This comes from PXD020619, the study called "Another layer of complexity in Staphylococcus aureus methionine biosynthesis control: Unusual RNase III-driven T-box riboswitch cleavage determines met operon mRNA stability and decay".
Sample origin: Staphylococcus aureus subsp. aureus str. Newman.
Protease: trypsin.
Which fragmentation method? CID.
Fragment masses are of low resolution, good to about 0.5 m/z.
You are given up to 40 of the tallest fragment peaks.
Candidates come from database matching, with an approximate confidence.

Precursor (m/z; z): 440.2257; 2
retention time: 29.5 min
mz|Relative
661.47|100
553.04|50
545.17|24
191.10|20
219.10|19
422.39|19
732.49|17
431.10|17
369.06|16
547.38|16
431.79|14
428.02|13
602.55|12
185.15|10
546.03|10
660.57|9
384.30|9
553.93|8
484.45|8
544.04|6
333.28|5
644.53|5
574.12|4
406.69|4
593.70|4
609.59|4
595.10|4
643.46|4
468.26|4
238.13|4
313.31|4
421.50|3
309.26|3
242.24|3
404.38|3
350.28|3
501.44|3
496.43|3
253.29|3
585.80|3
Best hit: FANYAASK[Label:13C(6)15N(2)]
Probability correct: 99%
Modified residues: a heavy SILAC label on K8 | Formula: C34[13C]6H58N8[15N]2O12 | Monoisotopic mass: 878.4378 Da | Precursor error: -1.0 ppm | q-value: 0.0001 | Protein: Type II NADH:quinone oxidoreductase (SAV0941, Q99VE0) | Protein positions: 145-152 | Observed mass: 878.437 Da
Matched peaks: 242.24 y2, 313.31 y3, 384.30 y4, 547.38 y5, 661.47 y6, 732.49 y7, 219.10 b2, 333.28 b3, 496.43 b4, 643.46 y6-H2O, 191.10 a2, 468.26 a4